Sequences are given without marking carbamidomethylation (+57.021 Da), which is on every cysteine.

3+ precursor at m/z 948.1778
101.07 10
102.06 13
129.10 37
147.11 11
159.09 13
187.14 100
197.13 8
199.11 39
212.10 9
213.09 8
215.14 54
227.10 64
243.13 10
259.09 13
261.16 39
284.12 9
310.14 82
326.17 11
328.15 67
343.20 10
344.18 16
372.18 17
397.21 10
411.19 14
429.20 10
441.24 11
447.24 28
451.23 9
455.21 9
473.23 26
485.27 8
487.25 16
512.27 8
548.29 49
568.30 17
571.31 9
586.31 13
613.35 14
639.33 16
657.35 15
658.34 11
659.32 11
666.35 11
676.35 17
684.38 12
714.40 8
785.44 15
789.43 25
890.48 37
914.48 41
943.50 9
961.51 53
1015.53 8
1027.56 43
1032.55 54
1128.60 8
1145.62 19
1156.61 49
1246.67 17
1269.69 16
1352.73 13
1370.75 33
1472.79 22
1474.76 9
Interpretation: TIEELAKEIEITPETLAATLQTWNK
Match probability: 0.99
Mods: none
Formula: C127H208N30O43
Error: +3.7 ppm
Cleavages seen: 22 of 24
Order taken from the database: T1-I2, P13-E14
Ion assignments: 101.07 (immonium Q), 102.06 (immonium E), 129.10 (y(1)-H2O), 147.11 (y(1)), 159.09 (immonium W), 187.14 (a(2)), 197.13 (b(2)-H2O), 199.11 (internal TP), 215.14 (b(2)), 227.10 (internal PE), 243.13 (internal IE), 259.09 (internal EE), 261.16 (y(2)), 310.14 (internal TPE-H2O), 326.17 (b(3)-H2O), 328.15 (internal TPE), 343.20 (internal TLQ), 344.18 (b(3)), 372.18 (internal IEE), 429.20 (internal TPET), 441.24 (internal EITP), 447.24 (y(3)), 455.21 (b(4)-H2O), 473.23 (b(4)), 512.27 (internal PETLA), 548.29 (y(4)), 568.30 (b(5)-H2O), 586.31 (b(5)), 639.33 (b(6)-H2O), 657.35 (b(6)), 658.34 (y(5)-H2O), 659.32 (y(5)-NH3), 676.35 (y(5)), 785.44 (b(7)), 789.43 (y(6)), 890.48 (y(7)), 914.48 (b(8)), 943.50 (y(8)-H2O), 961.51 (y(8)), 1015.53 (y(9)-NH3), 1027.56 (b(9)), 1032.55 (y(9)), 1128.60 (y(10)-NH3), 1145.62 (y(10)), 1156.61 (b(10)), 1246.67 (y(11)), 1269.69 (b(11)), 1352.73 (b(12)-H2O), 1370.75 (b(12)), 1472.79 (y(13))

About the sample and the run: Recorded for this sample: material: cell pellet. Proteins were digested with trypsin. Which instrument? Q Exactive.